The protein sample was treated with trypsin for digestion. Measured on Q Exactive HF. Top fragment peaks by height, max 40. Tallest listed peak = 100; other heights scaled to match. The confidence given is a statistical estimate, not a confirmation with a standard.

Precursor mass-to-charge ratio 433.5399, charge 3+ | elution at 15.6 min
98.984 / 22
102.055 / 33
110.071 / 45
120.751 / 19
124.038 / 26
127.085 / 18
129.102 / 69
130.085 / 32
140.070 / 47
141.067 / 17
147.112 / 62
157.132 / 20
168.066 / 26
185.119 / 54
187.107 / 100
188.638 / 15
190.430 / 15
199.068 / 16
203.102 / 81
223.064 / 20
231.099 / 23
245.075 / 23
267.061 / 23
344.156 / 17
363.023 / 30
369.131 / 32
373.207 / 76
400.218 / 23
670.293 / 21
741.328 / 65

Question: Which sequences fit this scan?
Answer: TEDVIAC[Carbamidomethyl]HPEK
Probability: 99%

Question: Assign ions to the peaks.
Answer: 102.055: imm(E); 110.071: imm(H); 129.102: y(1)-H2O; 130.085: y(1)-NH3; 147.112: y(1); 187.107: y(3)++; 203.102: a(2); 231.099: b(2); 245.075: int(ED); 369.131: int(AC[Carbamidomethyl]H); 373.207: y(3); 670.293: y(5); 741.328: y(6)